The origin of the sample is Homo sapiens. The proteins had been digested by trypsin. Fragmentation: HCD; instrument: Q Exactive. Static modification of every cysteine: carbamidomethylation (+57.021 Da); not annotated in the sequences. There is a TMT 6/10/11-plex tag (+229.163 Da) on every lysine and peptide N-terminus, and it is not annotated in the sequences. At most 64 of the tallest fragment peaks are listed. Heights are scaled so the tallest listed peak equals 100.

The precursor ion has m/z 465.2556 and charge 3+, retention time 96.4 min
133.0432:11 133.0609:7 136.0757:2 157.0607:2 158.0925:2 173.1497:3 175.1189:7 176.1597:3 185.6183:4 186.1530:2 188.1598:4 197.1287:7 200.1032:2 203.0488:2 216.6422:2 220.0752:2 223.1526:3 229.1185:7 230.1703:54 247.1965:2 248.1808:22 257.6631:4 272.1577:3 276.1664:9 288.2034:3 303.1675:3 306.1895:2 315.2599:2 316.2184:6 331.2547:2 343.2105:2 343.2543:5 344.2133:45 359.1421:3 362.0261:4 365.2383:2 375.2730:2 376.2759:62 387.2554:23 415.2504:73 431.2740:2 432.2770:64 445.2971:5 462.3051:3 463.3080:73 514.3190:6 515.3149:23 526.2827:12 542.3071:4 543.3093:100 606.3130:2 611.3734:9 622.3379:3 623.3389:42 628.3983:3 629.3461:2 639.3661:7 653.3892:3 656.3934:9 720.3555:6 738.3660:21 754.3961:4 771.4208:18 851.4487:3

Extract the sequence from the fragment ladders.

The neutral mass is 1392.745 Da for the 3+ precursor at m/z 465.2556.

Stepping through the y ions from the C-terminus, beginning from water plus a proton (19.018):
y1 376.2759: +357.2581 = K(+229.16)
y2 463.3080: +87.0321 = S
y3 623.3389: +160.0309 = C(+57.02)
y4 738.3660: +115.0271 = D
y5 851.4487: +113.0827 = L/I
From the end of the y ladder to the whole peptide (MH+): 542.30 = an open gap

b ladder, starting at 1.007 for a proton, read from the N-terminus:
b1 344.2133: +343.2060 = N with the terminal +229.16
b2 415.2504: +71.0371 = A
b3 543.3093: +128.0589 = Q
b4 656.3934: +113.0841 = L/I
b5 771.4208: +115.0274 = D
Remaining mass between the last b ion and MH+ - H2O: 604.32 = an open gap

The spectrum is assigned to NAQLDCSK, calculated mass 1392.744 Da. Note that the steps do not separate L from I.

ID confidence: very strong
Peaks accounted for:
376.2759: y1
463.3080: y2
623.3389: y3
738.3660: y4
851.4487: y5
344.2133: b1
415.2504: b2
543.3093: b3
656.3934: b4
771.4208: b5
445.2971: y2-H2O
223.1526: y2-H2O++
606.3130: y3-NH3
303.1675: y3-H2O++
720.3555: y4-H2O
526.2827: b3-NH3
639.3661: b4-NH3
754.3961: b5-NH3
316.2184: a1
387.2554: a2
515.3149: a3
628.3983: a4
200.1032: int. AQ
229.1185: int. LD
133.0432: C(cam) immonium
230.1703: whole tag